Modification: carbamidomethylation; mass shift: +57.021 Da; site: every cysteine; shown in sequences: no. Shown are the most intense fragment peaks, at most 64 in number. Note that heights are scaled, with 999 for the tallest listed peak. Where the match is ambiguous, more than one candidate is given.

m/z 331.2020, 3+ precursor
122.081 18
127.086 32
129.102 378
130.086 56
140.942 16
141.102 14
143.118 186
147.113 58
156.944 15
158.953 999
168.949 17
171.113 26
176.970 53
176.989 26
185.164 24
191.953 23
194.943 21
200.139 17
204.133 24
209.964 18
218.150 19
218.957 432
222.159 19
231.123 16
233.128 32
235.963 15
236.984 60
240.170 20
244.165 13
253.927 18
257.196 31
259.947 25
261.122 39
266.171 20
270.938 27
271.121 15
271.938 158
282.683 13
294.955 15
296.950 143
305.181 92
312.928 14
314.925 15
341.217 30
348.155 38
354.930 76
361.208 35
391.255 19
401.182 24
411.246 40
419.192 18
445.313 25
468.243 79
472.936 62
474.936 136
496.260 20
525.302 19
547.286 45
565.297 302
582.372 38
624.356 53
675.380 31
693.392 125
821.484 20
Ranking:
1) AVKKPYSAK (confidence 99%)
Modifications: none
Formula: C46H78N12O12
Bond coverage: 7 of 8
Protein match: Protein SFI1 homolog (SFI1, A8K8P3)
Protein positions: 37-45
Protein's organism: Homo sapiens
Precursor neutral mass: 990.584 Da
Residues whose order the peaks leave open: A1-V2
Assigned peaks:
mz,ion
129.10,y1-H2O
130.09,y1-NH3
141.10,b3-H2O 2+
143.12,a2
147.11,y1
171.11,b2
200.14,y2-H2O
218.15,y2
305.18,y3
348.16,int PYS
411.25,y7 2+
419.19,int PYSA
468.24,y4
547.29,y5-H2O
565.30,y5
675.38,y6-H2O
693.39,y6
821.48,y7

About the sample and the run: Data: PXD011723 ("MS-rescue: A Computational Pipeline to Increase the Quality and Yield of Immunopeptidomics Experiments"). Material from Homo sapiens was analysed. Take into account that no protease digestion was applied to these peptides. Mass spectrometer: Orbitrap Fusion Lumos.